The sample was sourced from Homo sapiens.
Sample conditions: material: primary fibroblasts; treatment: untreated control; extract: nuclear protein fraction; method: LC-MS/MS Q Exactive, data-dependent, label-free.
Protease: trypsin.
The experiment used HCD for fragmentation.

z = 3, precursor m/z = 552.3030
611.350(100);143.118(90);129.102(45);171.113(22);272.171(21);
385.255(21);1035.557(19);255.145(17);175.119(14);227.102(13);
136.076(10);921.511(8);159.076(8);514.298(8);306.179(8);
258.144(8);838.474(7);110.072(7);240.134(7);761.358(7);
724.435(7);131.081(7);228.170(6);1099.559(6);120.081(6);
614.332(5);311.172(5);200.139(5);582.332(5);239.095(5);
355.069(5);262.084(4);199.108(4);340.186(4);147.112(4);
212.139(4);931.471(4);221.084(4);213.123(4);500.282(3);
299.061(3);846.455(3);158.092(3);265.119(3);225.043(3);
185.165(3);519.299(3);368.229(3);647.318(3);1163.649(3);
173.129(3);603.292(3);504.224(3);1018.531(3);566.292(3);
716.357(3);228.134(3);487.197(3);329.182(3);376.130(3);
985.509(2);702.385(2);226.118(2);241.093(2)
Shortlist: {"AVSAVKNM[Oxidation]NLPEIPR": "99%"}
Modified residues: oxidation on M8
Monoisotopic mass: 1653.8872 Da
Precursor error: -0.0 ppm
Protein match: AP-3 complex subunit sigma-1 (AP3S1, Q92572)
Residues: 161-175
Ion assignments: y1 at 175.119 | y2 at 272.171 | y3 at 385.255 | y4 at 514.298 | y5 at 611.350 | y5²⁺ at 306.179 | y6 at 724.435 | y7 at 838.474 | y8 at 985.509 | y9 at 1099.559 | y10²⁺ at 614.332 | b2 at 171.113 | b3 at 258.144 | b4 at 329.182 | b9 at 931.471 | y1-NH3 at 158.092 | y2-NH3 at 255.145 | y3-NH3 at 368.229 | y8-CH4SO at 921.511 | y9-CH4SO at 1035.557 | y10-CH4SO at 1163.649 | y10-CH4SO²⁺ at 582.332 | b3-H2O at 240.134 | b4-H2O at 311.172 | a2 at 143.118 | internal SA-CO at 131.081 | internal SA at 159.076 | internal PE-CO at 199.108 | internal NL-CO at 200.139 | internal PE at 227.102 | internal NL at 228.134 | internal VK at 228.170 | internal NM[Oxidation] at 262.084 | internal LPE at 340.186 | internal NM[Oxidation]N at 376.130 | internal KNM[Oxidation]N at 504.224